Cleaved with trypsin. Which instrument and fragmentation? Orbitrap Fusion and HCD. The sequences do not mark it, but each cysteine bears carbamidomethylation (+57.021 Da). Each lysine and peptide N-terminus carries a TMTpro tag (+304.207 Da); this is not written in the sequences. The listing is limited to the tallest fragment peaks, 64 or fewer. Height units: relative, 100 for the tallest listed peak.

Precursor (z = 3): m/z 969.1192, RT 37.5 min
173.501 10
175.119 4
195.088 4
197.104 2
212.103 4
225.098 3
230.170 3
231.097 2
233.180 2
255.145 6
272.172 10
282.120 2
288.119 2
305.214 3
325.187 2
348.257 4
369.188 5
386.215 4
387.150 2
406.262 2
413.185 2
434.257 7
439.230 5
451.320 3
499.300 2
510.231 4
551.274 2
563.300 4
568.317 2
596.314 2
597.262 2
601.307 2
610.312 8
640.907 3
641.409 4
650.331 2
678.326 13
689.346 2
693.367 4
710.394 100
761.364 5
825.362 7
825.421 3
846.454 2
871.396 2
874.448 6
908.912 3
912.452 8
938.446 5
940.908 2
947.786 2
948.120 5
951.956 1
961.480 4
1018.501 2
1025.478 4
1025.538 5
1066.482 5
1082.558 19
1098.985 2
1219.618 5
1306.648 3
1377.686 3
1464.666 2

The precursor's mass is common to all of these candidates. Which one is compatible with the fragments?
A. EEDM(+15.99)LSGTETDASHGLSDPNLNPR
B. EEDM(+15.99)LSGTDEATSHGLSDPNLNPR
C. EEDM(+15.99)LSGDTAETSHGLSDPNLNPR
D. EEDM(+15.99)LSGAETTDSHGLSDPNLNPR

Select A (EEDM(+15.99)LSGTETDASHGLSDPNLNPR).

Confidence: almost certain
Assignments: y6 (710.394); y10 (1082.558); b3 (678.326); y2 (272.172); y11^2 (610.312); y8 (912.452); b4 (825.362); b1 (434.257); y2-17 (255.145); b5-64 (874.448); y11 (1219.618); y3-17 (369.188); b4-64 (761.364); b5 (938.446); precursor-64^3+i (948.120); y9 (1025.538); internal PNLN (439.230); internal HG (195.088); b2 (563.300); y1 (175.119); y3 (386.215); internal PN (212.103); b6-64 (961.480); y6-17 (693.367); b6 (1025.478); y7 (825.421); internal SH (225.098); tag ion (305.214); y12 (1306.648); y13 (1377.686); precursor-64^3 (947.786); y5-17 (596.314); a1 (406.262); internal SH-28 (197.104); b11-64 (1464.666); y4 (499.300); internal SHG (282.120); internal GTE (288.119); y11-18^2 (601.307); b7-64 (1018.501); y13^2 (689.346); internal TE (231.097); b15^2 (940.908); a3 (650.331); internal PNL (325.187)